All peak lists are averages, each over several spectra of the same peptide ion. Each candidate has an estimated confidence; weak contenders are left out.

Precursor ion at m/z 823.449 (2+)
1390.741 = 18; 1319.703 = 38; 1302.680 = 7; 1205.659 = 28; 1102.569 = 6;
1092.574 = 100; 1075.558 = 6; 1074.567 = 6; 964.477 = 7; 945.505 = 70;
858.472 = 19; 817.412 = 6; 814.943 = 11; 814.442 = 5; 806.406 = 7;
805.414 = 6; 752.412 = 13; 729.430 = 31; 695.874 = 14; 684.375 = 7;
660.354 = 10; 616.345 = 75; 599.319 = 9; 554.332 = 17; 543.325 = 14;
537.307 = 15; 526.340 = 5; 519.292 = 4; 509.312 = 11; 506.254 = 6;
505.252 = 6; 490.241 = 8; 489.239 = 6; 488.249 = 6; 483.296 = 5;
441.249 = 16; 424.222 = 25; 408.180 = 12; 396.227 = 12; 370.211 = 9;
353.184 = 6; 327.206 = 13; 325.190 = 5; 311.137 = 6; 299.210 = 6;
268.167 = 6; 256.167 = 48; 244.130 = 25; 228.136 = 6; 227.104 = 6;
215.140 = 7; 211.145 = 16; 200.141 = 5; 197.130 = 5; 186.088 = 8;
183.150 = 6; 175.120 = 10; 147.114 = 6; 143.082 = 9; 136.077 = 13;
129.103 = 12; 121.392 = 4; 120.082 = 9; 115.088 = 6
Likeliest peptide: AALANLFSELPSREK
Match confidence: 0.99
Competing matches: nothing close
PTMs: none; Calculated mass: 1644.8835 Da; Explained intensity: 77%; Bond coverage: 11 of 14
Explained peaks: 115.088 a_2, 120.082 F immonium, 129.103 y_1-H2O, 143.082 b_2, 147.114 y_1, 183.150 internal LP-CO, 186.088 internal AN, 200.141 internal NL-CO, 211.145 internal LP, 228.136 internal NL, 256.167 b_3, 299.210 a_4, 327.206 b_4, 370.211 internal ALAN, 424.222 b_5-NH3, 441.249 b_5, 519.292 y_4, 526.340 a_6, 537.307 b_6-NH3, 554.332 b_6, 599.319 y_5-NH3, 616.345 y_5, 660.354 y_11 2+, 684.375 b_7-NH3, 695.874 y_12 2+, 729.430 y_6, 752.412 y_13 2+, 814.442 precursor-H2O 2+, 814.943 precursor-NH3 2+, 858.472 y_7, 945.505 y_8, 1074.567 y_9-H2O, 1075.558 y_9-NH3, 1092.574 y_9, 1205.659 y_10, 1302.680 y_11-NH3, 1319.703 y_11, 1390.741 y_12

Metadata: organism=Escherichia coli. Ions fragmented via HCD.